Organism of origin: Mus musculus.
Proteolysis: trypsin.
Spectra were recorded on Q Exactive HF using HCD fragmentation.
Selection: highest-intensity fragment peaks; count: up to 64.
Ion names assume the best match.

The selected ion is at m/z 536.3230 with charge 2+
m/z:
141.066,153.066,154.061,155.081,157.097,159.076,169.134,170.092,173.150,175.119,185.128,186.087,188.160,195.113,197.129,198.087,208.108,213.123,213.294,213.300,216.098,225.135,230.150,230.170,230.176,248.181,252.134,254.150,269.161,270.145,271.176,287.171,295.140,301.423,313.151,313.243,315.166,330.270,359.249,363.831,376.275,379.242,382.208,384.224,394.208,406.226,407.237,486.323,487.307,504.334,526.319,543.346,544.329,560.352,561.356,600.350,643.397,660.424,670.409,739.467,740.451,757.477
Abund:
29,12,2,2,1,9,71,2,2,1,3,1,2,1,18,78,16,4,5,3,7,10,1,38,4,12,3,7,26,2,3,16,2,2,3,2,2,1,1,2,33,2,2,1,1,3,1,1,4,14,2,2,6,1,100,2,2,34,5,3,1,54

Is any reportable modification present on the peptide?
Affirmative: a TMT 6/10/11-plex tag on K9.

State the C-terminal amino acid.
K (lysine).

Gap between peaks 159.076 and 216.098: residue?
The separation is 57.022, consistent with glycine (G) at residue mass 57.021.

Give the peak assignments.
* 376.28 = y1
* 504.33 = y2
* 561.36 = y3
* 660.42 = y4
* 757.48 = y5
* 379.24 = y5^2+
* 159.08 = b2
* 216.10 = b3
* 315.17 = b4
* 359.25 = y1-17
* 486.32 = y2-18
* 487.31 = y2-17
* 543.35 = y3-18
* 544.33 = y3-17
* 643.40 = y4-17
* 740.45 = y5-17
* 141.07 = b2-18
* 198.09 = b3-18
* 394.21 = b5-18
* 287.17 = a4
* 157.10 = internal GV
* 169.13 = internal VP-28
* 186.09 = internal GQ
* 197.13 = internal VP
* 254.15 = internal GVP
* 382.21 = internal PVGQ
* 230.17 = cleaved tag

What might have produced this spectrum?
1) GTGVPVGQK[+229.1629]: very high

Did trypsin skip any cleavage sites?
None were missed.

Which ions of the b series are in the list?
b2, b3 and b4.

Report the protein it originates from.
Neurotrimin (Ntm, Q99PJ0), residues 230 to 238.